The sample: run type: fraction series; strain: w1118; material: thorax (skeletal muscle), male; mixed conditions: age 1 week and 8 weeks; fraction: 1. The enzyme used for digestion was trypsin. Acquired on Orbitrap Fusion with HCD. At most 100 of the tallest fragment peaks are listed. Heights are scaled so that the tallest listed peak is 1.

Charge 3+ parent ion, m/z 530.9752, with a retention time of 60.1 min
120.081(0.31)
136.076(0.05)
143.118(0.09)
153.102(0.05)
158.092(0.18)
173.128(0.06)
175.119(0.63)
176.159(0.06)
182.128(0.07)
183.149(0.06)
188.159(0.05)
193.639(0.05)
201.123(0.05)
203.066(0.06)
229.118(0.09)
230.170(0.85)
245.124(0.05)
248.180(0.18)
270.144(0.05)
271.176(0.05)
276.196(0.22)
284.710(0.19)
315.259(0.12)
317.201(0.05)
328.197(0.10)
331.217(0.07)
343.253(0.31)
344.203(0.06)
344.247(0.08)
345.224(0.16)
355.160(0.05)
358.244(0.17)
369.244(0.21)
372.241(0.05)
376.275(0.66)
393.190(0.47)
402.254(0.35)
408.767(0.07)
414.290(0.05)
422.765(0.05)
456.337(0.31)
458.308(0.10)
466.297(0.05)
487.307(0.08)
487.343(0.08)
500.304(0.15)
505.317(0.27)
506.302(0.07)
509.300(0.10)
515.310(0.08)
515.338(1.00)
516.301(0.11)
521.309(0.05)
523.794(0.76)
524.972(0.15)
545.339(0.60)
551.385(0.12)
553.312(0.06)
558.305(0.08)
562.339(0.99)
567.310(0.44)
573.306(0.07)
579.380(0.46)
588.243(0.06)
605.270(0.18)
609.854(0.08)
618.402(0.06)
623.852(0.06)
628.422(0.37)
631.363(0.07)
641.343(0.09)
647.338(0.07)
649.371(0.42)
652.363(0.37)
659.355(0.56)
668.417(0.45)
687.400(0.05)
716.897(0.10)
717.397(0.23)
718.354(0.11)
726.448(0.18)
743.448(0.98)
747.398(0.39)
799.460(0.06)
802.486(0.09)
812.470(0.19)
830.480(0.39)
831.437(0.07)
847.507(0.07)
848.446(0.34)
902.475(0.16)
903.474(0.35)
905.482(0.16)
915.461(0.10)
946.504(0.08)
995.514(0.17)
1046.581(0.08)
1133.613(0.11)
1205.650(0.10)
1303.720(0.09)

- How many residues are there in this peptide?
  12 residues.

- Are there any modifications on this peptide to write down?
  Yes. Mods: a TMT 6/10/11-plex tag on the N-terminus.

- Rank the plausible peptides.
  (+229.16)-RPIFTSDSIGIR
Est. probability: 99%

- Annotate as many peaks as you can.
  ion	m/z
imm(F)	120.081
y(1)-NH3	158.092
y(1)	175.119
b(1)^2	193.639
tag ion	230.170
y(2)-NH3	271.176
y(3)-NH3	328.197
y(3)	345.224
b(4)^2	372.241
b(5)^2	422.765
y(4)	458.308
b(2)-NH3	466.297
b(7)^2	523.794
p-H2O^3	524.972
y(5)	545.339
b(8)-H2O^2	558.305
b(8)^2	567.310
b(3)-NH3	579.380
b(9)^2	623.852
b(10)^2	652.363
b(4)-NH3	726.448
y(7)	747.398
y(8)	848.446
y(9)	995.514
b(7)	1046.581
b(8)	1133.613
y(11)	1205.650
b(10)	1303.720
Apparently also in the isolation window: (+229.16)-TALLDSLSGEK(+229.16) [z=3] - y(1) 376.275, b(2) 402.254, y(2) 505.317, b(3) 515.338, y(3) 562.339, b(4) 628.422, y(4) 649.371, b(5) 743.448, b(6) 830.480